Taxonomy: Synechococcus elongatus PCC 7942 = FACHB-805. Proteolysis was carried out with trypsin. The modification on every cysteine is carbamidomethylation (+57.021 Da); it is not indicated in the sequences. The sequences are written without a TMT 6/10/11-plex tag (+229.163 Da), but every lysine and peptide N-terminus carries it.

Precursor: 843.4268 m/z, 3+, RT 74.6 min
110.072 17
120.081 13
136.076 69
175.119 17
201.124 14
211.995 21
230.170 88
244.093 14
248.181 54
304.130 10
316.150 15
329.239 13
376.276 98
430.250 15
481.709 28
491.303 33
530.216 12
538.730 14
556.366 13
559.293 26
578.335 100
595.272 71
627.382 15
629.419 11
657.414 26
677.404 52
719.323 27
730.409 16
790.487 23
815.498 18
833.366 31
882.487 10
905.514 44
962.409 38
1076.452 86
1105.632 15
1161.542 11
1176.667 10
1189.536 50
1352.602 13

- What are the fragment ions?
  y1 +K = 376.276; y2 +D = 491.303; y3 +S = 578.335; y4 +V = 677.404; y5 +L = 790.487; y6 +D = 905.514; y8 +SI = 1105.632; y9 +A = 1176.667; b2 +AE = 430.250; b3 +E = 559.293; b4 +C = 719.323; b5 +N = 833.366; b6 +E = 962.409; b7 +N = 1076.452; b8 +L = 1189.536; b9 +Y = 1352.602; a8 = 1161.542; int SI = 201.124; int NE = 244.093; int SID = 316.150; immonium Y = 136.076; tag ion = 230.170

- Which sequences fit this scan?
  AEECNENLYASIDLVSDK
Est. probability: 99%

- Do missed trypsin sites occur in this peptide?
  None present.

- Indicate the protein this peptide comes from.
  Ribosome hibernation promoting factor (hpf, Q31KN7), residues 69 to 86 (not unique: other genes encoding it, 1).